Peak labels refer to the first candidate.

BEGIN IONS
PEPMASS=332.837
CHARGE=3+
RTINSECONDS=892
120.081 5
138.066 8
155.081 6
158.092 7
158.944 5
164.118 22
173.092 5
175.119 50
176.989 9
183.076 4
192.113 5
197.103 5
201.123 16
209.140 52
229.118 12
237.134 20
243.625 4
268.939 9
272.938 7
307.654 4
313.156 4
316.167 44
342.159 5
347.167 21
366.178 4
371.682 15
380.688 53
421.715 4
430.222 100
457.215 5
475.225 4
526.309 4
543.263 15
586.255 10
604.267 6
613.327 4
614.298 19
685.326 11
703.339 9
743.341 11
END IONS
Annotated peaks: y1 (175.119), y3 (347.167), y6++ (316.167), y7++ (380.688), y8++ (430.222), b2 (237.134), b3 (366.178), y1-NH3 (158.092), y4-NH3++ (243.625), y5-NH3 (543.263), y6-NH3 (614.298), y6-NH3++ (307.654), y7-NH3 (743.341), y7-H2O++ (371.682), a2 (209.140), int VE-CO (201.123), int VE (229.118)
Match: HVEAGRGDR
Confidence: 0.99
Modifications: none | Chemical formula: C39H65N17O14 | Theoretical neutral mass: 995.4897 Da | Bond coverage: 5 of 8 | Protein: acetate--CoA ligase (PTSG_13092, F2UQ76) | Protein positions: 99-107 | Protein's organism: Salpingoeca rosetta | Measured neutral mass: 995.489 Da

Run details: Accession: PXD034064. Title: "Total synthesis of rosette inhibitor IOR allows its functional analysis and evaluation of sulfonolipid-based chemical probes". Digested with trypsin.